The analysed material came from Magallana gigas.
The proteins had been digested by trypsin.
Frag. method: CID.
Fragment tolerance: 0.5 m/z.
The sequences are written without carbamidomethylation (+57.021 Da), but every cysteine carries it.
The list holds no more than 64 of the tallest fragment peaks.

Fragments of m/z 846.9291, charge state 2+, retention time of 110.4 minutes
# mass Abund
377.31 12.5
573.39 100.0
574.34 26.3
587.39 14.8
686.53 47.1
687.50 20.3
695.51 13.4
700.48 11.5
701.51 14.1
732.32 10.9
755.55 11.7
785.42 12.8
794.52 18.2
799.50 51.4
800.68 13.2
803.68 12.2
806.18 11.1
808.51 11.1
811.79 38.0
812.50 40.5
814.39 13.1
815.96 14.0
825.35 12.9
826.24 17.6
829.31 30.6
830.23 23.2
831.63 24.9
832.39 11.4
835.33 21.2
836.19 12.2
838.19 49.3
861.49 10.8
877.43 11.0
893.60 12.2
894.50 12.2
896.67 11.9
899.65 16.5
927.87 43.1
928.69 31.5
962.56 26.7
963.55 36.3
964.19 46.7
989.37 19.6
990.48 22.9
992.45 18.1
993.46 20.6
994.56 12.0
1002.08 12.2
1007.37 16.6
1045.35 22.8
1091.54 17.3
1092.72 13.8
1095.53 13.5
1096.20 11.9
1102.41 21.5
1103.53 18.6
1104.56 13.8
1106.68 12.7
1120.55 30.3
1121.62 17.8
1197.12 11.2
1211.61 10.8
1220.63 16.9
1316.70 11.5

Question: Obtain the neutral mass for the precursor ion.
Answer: Mass (neutral) 1691.844 Da, computed as (m/z − 1.00728) × 2.

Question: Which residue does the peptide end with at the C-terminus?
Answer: Lysine, symbol K.

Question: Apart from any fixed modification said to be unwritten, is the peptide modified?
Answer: Nope.

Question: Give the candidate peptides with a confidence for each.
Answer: SAAENEEYLLPVVMK
Probability: 99%

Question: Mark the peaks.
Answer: 377.31 y3; 573.39 y5; 686.53 y6; 799.50 y7; 962.56 y8; 1091.54 y9; 1220.63 y10; 803.68 y14²⁺; 1007.37 b9; 1120.55 b10; 1316.70 b12; 877.43 b8-NH3; 989.37 b9-H2O; 990.48 b9-NH3; 838.19 prec-H2O²⁺; 574.34 y5 iso1; 687.50 y6 iso1; 800.68 y7 iso1; 1092.72 y9 iso1; 1121.62 b10 iso1

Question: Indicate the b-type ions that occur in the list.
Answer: b9, b10 and b12.

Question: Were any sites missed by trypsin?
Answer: It has none.

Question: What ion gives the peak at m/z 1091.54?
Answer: The ion observed at m/z 1091.54 is y9. It represents the last 9 residues (EYLLPVVMK), charge 1+.